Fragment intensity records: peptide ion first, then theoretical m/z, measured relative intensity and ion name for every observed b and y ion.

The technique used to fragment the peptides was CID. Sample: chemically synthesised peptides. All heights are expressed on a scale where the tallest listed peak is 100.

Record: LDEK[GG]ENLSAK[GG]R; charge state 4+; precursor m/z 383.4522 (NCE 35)
175.119  4 (y1) / 209.132  1 (y2++) / 229.118  17 (b2) / 230.142  4 (y5+++) / 244.651  10 (y3++)
268.156  4 (y6+++) / 288.167  59 (y4++) / 300.653  9 (b4++) / 311.170  2 (y7+++) / 344.709  23 (y5++)
358.161  6 (b3) / 365.174  52 (b5++) / 391.883  3 (y8+++) / 401.730  13 (y6++) / 417.257  15 (y2)
422.196  16 (b6++) / 434.897  29 (y9+++) / 452.897  1 (b10+++) / 466.251  8 (y7++) / 473.239  100 (y10+++)
478.738  15 (b7++) / 488.294  17 (y3) / 522.254  2 (b8++) / 575.326  20 (y4) / 587.320  2 (y8++)
600.299  3 (b4) / 651.842  2 (y9++) / 729.341  3 (b5) / 843.384  2 (b6)

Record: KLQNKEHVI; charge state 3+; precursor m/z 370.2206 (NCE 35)
132.102  22 (y1) / 231.170  19 (y2) / 242.186  3 (b2) / 306.695  2 (b5++) / 313.187  2 (y5++)
370.245  2 (b3) / 434.238  10 (y7++) / 439.746  94 (b7++) / 484.288  2 (b4) / 489.280  100 (b8++)
490.780  59 (y8++) / 497.272  7 (y4)

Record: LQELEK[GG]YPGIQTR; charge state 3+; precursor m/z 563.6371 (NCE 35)
242.150  14 (b2) / 276.167  2 (y2) / 336.195  88 (y6++) / 371.193  9 (b3) / 404.225  9 (y3)
417.727  15 (y7++) / 428.232  4 (b6++) / 484.277  7 (b4) / 509.764  24 (b7++) / 517.309  9 (y4)
538.796  11 (y8++) / 574.331  19 (y5) / 586.801  2 (b9++) / 603.317  8 (y9++) / 613.319  24 (b5)
643.343  4 (b10++) / 659.859  21 (y10++) / 671.383  100 (y6) / 707.372  1 (b11++) / 724.381  55 (y11++)
757.896  1 (b12++) / 788.410  3 (y12++) / 834.447  6 (y7) / 855.457  7 (b6) / 1018.520  25 (b7)

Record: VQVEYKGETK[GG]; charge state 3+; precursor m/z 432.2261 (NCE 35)
228.134  35 (b2) / 261.156  5 (y1) / 327.203  6 (b3) / 362.203  5 (y2) / 420.217  19 (y6++)
456.245  3 (b4) / 467.237  3 (b8++) / 484.738  11 (y7++) / 517.761  2 (b9++) / 534.272  100 (y8++)
548.267  3 (y4) / 598.301  4 (y9++) / 619.309  4 (b5) / 676.362  1 (y5) / 839.426  7 (y6)

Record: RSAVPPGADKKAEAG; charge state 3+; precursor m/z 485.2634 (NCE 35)
256.153  7 (b5++) / 302.177  7 (y6++) / 304.679  1 (b6++) / 315.178  5 (b3) / 333.190  3 (b7++)
359.690  5 (y7++) / 368.709  2 (b8++) / 395.209  6 (y8++) / 414.246  100 (b4) / 423.719  6 (y9++)
426.222  4 (b9++) / 472.246  7 (y10++) / 475.251  4 (y5) / 511.299  8 (b5) / 520.772  49 (y11++)
554.317  5 (b11++) / 570.306  5 (y12++) / 589.836  7 (b12++) / 603.346  9 (y6) / 605.825  10 (y13++)
608.352  1 (b6) / 649.341  5 (y14++) / 654.357  19 (b13++) / 665.373  9 (b7) / 689.875  2 (b14++)
718.373  9 (y7) / 736.410  3 (b8) / 789.410  4 (y8) / 846.432  11 (y9) / 851.437  6 (b9)
943.484  12 (y10) / 1040.537  1 (y11)

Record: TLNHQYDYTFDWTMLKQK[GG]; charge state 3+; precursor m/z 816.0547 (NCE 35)
233.624  2 (b4++) / 259.158  5 (y3++) / 261.156  19 (y1) / 297.653  3 (b5++) / 329.182  1 (b3)
379.185  3 (b6++) / 381.221  7 (y5++) / 389.214  23 (y2) / 431.744  4 (y6++) / 466.241  7 (b4)
517.309  71 (y3) / 518.230  19 (b8++) / 524.784  10 (y7++) / 568.754  17 (b9++) / 582.297  9 (y8++)
594.299  6 (b5) / 630.393  100 (y4) / 642.288  10 (b10++) / 655.832  14 (y9++) / 699.802  25 (b11++)
706.356  23 (y10++) / 757.363  31 (b6) / 761.434  100 (y5) / 787.887  69 (y11++) / 792.841  52 (b12++)
843.365  35 (b13++) / 845.401  16 (y12++) / 862.482  95 (y6) / 872.390  31 (b7) / 908.885  14 (b14++)
926.932  9 (y13++) / 965.427  28 (b15++) / 990.962  14 (y14++) / 1029.475  11 (b16++) / 1035.453  32 (b8)
1048.561  25 (y7) / 1059.491  20 (y15++) / 1093.504  84 (b17++) / 1116.513  23 (y16++) / 1136.501  18 (b9)
1163.588  24 (y8) / 1173.055  4 (y17++) / 1283.569  17 (b10) / 1310.656  4 (y9) / 1398.596  30 (b11)
1584.675  3 (b12) / 1685.723  1 (b13) / 1816.764  2 (b14)

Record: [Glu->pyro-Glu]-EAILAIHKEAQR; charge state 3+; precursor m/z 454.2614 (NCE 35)
175.119  1 (y1) / 183.076  1 (b2) / 296.160  8 (b3) / 316.180  8 (y5++) / 374.215  5 (y3)
384.709  34 (y6++) / 409.245  14 (b4) / 441.251  53 (y7++) / 476.770  100 (y8++) / 480.282  8 (b5)
494.285  2 (b9++) / 503.257  10 (y4) / 533.312  88 (y9++) / 589.854  6 (y10++) / 593.366  1 (b6)
631.352  7 (y5) / 730.425  2 (b7) / 768.411  1 (y6)

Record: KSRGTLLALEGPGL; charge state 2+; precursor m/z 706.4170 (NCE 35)
286.176  38 (y3) / 343.198  38 (y4) / 372.235  3 (b3) / 378.740  2 (b7++) / 414.259  3 (b8++)
429.257  2 (b4) / 470.801  5 (b9++) / 472.240  14 (y5) / 530.305  5 (b5) / 535.322  10 (b10++)
563.833  16 (b11++) / 585.324  25 (y6) / 598.854  7 (y12++) / 612.359  17 (b12++) / 640.870  38 (b13++)
642.370  18 (y13++) / 643.389  17 (b6) / 656.361  27 (y7) / 756.473  38 (b7) / 769.445  8 (y8)
827.510  41 (b8) / 882.529  3 (y9) / 940.594  67 (b9) / 983.577  2 (y10) / 1040.599  3 (y11)
1069.636  100 (b10) / 1126.658  61 (b11) / 1196.700  3 (y12) / 1283.732  10 (y13)